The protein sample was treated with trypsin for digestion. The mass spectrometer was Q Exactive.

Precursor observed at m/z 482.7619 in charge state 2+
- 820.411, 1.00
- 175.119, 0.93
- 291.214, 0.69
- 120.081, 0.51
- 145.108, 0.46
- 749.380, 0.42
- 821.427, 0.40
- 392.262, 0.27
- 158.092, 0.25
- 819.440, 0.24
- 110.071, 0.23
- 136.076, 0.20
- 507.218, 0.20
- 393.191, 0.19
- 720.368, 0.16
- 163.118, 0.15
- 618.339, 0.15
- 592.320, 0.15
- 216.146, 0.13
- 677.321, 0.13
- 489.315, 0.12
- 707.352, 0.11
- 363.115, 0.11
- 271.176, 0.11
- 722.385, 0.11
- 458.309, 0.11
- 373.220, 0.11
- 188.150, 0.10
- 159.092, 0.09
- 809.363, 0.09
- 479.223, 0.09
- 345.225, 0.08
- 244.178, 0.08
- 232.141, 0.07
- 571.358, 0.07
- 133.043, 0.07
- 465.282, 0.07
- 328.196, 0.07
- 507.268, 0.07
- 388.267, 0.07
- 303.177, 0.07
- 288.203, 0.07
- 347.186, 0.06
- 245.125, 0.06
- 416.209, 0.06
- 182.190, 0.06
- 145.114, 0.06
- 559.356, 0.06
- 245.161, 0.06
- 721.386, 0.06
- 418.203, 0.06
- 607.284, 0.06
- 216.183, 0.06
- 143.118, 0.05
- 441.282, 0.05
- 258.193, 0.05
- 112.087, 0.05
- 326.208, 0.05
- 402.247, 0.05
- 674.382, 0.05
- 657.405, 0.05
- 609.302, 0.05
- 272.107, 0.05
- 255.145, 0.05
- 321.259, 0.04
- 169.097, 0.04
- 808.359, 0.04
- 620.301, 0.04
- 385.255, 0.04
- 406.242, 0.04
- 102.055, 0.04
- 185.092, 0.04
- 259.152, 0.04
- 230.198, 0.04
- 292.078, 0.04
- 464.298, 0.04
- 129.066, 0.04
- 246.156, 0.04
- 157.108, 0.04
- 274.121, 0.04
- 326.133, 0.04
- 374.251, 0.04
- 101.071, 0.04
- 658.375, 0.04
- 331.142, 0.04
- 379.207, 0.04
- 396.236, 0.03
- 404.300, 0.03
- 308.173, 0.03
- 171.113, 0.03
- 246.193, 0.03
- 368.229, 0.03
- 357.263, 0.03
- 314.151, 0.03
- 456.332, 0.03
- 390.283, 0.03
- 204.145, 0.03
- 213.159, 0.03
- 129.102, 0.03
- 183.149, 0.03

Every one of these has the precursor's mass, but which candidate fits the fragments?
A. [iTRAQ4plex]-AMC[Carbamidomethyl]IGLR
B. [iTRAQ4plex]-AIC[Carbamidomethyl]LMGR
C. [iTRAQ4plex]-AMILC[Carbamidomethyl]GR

[iTRAQ4plex]-AMC[Carbamidomethyl]IGLR, labeled A. The b and y ion matches total 11 for A, 4 for B and 6 for C.

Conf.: near certain, 99%
Matched peaks: 175.119 = y1+ | 288.203 = y2+ | 345.225 = y3+ | 458.309 = y4+ | 618.339 = y5+ | 749.380 = y6+ | 216.146 = b1+ | 347.186 = b2+ | 507.218 = b3+ | 620.301 = b4+ | 677.321 = b5+ | 157.108 = y1-H2O+ | 158.092 = y1-NH3+ | 271.176 = y2-NH3+ | 328.196 = y3-NH3+ | 441.282 = y4-NH3+ | 188.150 = a1+ | 479.223 = a3+ | 331.142 = int(C[Carbamidomethyl]IG) | 112.087 = R-NH3 immonium | 133.043 = C(cam) immonium | 145.108 = tag ion